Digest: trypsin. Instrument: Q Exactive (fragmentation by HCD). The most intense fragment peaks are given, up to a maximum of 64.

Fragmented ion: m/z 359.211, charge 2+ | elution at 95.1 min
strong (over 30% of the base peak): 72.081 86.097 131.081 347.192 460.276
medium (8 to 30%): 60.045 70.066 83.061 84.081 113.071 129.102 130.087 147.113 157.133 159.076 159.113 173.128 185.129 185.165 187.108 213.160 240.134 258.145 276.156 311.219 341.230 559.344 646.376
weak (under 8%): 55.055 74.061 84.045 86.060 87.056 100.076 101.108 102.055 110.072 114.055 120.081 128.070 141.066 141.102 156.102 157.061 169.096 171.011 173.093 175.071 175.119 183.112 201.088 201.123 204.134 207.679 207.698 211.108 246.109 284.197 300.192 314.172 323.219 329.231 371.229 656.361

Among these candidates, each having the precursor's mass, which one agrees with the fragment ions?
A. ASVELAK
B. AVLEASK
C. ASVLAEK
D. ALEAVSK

C fits best. b and y ions matched: 6 for A, 3 for B, 9 for C and 4 for D.

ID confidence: confident
Ion assignments:
immonium V: 72.081
immonium L/I: 86.097
a2: 131.081
y4: 460.276
y3: 347.192
b2: 159.076
y1: 147.113
SV-CO internal: 159.113
y5: 559.344
y1-H2O: 129.102
b3: 258.145
b3-H2O: 240.134
LA internal: 185.129
y2: 276.156
SV internal: 187.108
immonium K-NH3: 84.081
y6: 646.376
VL-CO internal: 185.165
VL internal: 213.160
LA-CO internal: 157.133
immonium S: 60.045
y1-NH3: 130.087
AE internal: 201.088
immonium E: 102.055
b2-H2O: 141.066
LAE internal: 314.172
SVL internal: 300.192
VLA internal: 284.197
immonium E-H2O: 84.045
b4: 371.229
AE-CO internal: 173.093
SV-H2O internal: 169.096
immonium K: 101.108